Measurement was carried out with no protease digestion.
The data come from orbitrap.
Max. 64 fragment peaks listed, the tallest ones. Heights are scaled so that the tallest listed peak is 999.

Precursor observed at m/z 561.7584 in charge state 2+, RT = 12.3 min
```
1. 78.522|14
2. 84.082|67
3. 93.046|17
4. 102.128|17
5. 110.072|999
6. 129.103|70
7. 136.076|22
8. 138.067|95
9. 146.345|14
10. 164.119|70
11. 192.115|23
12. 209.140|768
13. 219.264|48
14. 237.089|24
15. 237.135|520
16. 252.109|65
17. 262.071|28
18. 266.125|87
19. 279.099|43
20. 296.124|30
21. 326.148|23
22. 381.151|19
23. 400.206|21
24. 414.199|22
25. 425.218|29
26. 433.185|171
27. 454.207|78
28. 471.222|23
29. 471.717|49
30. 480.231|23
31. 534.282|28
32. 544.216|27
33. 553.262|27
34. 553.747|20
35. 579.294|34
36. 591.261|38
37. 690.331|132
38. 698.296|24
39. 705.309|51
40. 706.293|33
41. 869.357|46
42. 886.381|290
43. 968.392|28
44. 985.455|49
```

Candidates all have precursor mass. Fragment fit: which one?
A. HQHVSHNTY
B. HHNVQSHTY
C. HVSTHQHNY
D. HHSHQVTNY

C
Matches (b and y ions) = 3 for A, 2 for B, 10 for C and 4 for D.

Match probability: 0.99
Ion assignments: imm. H 110.072, a2 209.140, b2 237.135, y7 886.381, y3 433.185, b6 690.331, int(HQ) 266.125, int(STHQ) 454.207, int(HN) 252.109, y8 985.455, y7-NH3 869.357, y2-NH3 279.099, y2 296.124, b4 425.218, y4-NH3 544.216, y5 698.296, b8++ 471.222, int(STH) 326.148, b7++ 414.199, imm. Y 136.076